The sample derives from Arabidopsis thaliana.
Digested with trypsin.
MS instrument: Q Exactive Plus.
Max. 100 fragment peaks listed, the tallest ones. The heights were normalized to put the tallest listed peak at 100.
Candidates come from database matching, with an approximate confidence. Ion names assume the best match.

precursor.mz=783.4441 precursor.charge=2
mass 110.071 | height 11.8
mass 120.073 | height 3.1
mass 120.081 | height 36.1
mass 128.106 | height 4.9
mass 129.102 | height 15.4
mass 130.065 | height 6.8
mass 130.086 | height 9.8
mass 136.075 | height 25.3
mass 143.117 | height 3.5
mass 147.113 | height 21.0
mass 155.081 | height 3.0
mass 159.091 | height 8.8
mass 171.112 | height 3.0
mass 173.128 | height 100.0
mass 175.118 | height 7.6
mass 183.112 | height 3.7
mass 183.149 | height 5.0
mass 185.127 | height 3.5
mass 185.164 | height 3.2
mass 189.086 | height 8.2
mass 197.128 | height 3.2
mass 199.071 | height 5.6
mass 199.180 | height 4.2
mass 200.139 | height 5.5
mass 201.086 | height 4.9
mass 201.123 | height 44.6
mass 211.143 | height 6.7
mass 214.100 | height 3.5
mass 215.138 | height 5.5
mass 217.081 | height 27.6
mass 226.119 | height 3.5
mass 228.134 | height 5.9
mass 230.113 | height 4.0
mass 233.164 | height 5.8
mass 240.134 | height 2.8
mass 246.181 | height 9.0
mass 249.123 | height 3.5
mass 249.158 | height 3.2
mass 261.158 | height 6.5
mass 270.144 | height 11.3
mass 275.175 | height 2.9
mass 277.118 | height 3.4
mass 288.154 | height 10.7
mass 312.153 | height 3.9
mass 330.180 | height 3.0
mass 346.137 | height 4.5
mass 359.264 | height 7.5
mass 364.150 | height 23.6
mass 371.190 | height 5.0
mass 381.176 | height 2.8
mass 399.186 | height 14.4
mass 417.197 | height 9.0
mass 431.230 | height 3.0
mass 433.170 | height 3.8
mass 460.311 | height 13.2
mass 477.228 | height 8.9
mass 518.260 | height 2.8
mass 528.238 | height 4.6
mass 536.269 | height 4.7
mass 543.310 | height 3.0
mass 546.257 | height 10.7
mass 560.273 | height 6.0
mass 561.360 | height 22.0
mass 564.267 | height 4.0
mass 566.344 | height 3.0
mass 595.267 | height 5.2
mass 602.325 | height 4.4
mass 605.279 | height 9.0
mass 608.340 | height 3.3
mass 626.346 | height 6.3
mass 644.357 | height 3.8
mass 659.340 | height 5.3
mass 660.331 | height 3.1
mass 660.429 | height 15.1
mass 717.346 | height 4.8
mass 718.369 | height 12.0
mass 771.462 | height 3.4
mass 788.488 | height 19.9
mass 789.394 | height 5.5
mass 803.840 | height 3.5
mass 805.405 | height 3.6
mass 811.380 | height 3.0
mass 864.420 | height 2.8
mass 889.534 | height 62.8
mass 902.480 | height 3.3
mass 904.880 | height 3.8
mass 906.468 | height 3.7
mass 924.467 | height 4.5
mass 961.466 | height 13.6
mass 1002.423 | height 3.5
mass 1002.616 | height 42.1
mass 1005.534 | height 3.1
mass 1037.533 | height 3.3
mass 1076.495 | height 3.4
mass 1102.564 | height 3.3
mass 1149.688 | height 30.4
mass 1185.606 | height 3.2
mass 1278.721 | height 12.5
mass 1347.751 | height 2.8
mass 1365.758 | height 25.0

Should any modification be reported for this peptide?
No, none to report.

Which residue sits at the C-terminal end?
Lysine (K).

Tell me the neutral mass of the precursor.
In daltons, 1564.874, from (m/z − 1.00728) × 2.

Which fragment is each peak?
mz,ion
173.13,a2
889.53,y8
201.12,b2
1002.62,y9
120.08,imm. F
1149.69,y10
217.08,internal-SE
1365.76,y12
364.15,internal-SEF
561.36,y5
147.11,y1
788.49,y7
129.10,y1-H2O
660.43,y6
399.19,b4-H2O
460.31,y4
1278.72,y11
270.14,b3-H2O
546.26,b5-H2O
288.15,b3
130.09,y1-NH3
417.20,b4
246.18,y2
189.09,internal-SE-CO
359.26,y3
261.16,internal-FL
228.13,internal-QV
233.16,internal-FL-CO
199.07,internal-SE-H2O
200.14,internal-QV-CO
215.14,internal-LT
659.34,b6-H2O
536.27,a5
346.14,internal-SEF-H2O
564.27,b5
230.11,internal-TQ
183.11,b2-H2O
249.12,internal-EF-CO
771.46,y7-NH3
277.12,internal-EF
197.13,internal-LT-H2O
1005.53,b9
566.34,y10-H2O++
1347.75,y12-H2O

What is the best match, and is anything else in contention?
- SISEFLTQVTTLVK: 0.99

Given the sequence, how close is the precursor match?
Compared with the calculated m/z (783.4429), the error amounts to +1.5 ppm.

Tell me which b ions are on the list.
b2, b3, b4, b5 and b9.